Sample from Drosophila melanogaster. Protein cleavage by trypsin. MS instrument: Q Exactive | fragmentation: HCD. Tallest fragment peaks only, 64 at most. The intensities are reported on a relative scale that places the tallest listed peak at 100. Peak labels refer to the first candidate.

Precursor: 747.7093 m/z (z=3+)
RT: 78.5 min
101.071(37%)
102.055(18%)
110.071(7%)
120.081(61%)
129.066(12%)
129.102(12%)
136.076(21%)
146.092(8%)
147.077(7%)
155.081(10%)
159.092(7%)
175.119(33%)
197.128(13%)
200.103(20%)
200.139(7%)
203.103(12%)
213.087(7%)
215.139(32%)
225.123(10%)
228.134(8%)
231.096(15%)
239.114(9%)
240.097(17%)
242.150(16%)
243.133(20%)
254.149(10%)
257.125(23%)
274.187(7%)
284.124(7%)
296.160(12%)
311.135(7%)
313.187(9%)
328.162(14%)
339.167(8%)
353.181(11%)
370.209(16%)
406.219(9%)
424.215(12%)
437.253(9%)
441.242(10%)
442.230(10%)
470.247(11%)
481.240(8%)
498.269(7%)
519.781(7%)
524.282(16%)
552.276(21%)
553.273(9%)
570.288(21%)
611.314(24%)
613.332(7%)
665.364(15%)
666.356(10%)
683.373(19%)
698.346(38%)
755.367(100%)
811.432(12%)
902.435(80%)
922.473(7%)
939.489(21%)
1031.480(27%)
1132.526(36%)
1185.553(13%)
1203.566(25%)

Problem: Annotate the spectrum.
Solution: 175.119 [y1] | 274.187 [y2] | 437.253 [y3] | 524.282 [y4] | 611.314 [y5] | 698.346 [y6] | 755.367 [y7] | 902.435 [y8] | 1031.480 [y9] | 1132.526 [y10] | 1203.566 [y11] | 243.133 [b2] | 442.230 [b4] | 570.288 [b5] | 683.373 [b6] | 811.432 [b7] | 939.489 [b8] | 1185.553 [y11-H2O] | 225.123 [b2-H2O] | 296.160 [b3-H2O] | 424.215 [b4-H2O] | 552.276 [b5-H2O] | 665.364 [b6-H2O] | 102.055 [a1] | 215.139 [a2] | 200.103 [int(AQ)] | 200.139 [int(QV-CO)] | 203.103 [int(TE-CO)] | 213.087 [int(TE-H2O)] | 228.134 [int(QV)] | 231.096 [int(TE)] | 242.150 [int(QI)] | 257.125 [int(QQ)] | 313.187 [int(LAQ)] | 328.162 [int(AQQ)] | 370.209 [int(QQI)] | 441.242 [int(LAQQ)] | 498.269 [int(QQIQ)] | 101.071 [immonium Q] | 120.081 [immonium F] | 136.076 [immonium Y]

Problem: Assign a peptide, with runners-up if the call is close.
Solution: ELAQQIQQVATEFGSSSYVR
Assignment confidence: 99%

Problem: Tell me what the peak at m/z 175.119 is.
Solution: m/z 175.119 is labelled y1, which refers to the last residue (R), charge 1+.

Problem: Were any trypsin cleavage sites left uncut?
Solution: Missed cleavages: none.